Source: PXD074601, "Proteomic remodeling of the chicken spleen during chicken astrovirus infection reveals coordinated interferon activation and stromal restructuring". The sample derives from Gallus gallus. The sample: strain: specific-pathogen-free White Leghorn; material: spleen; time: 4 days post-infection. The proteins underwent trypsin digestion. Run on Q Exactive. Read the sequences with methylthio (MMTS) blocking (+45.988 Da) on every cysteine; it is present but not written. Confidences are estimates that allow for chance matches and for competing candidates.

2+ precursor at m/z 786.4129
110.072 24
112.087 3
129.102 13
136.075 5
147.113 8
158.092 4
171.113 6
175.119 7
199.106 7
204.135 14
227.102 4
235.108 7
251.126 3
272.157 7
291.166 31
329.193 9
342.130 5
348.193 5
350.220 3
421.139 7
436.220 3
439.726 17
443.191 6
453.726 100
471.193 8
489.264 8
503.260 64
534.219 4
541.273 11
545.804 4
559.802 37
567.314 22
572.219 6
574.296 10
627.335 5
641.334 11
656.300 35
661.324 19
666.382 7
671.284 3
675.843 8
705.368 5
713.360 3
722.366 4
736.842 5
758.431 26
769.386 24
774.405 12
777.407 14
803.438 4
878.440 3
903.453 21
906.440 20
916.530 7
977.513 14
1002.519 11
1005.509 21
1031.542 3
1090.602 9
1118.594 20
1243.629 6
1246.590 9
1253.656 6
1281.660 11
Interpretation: ATRPDDIHVLYSGK
Probability correct: 99%
Modified residues: none
Elemental formula: C69H110N20O22
Theoretical neutral mass: 1570.8104 Da
Error: +0.6 ppm
Protein match: Aminopeptidase like 1 (NPEPL1, F1NSZ4)
Position in protein: 321-334
Neutral mass: 1570.811 Da
Interpreted peaks: 110.072: H immonium | 112.087: R-17 immonium | 129.102: y1-18 | 136.075: Y immonium | 147.113: y1 | 204.135: y2 | 291.166: y3 | 329.193: b3 | 350.220: internal-IHV | 436.220: y4-18 | 453.726: b8^2+ | 503.260: b9^2+ | 541.273: b5 | 559.802: b10^2+ | 567.314: y5 | 641.334: b11^2+ | 656.300: b6 | 666.382: y6 | 675.843: b12-18^2+ | 713.360: b13^2+ | 769.386: b7 | 777.407: prec-18^2+ | 803.438: y7 | 906.440: b8 | 916.530: y8 | 977.513: a9 | 1005.509: b9 | 1090.602: a10 | 1118.594: b10 | 1243.629: y11 | 1281.660: b11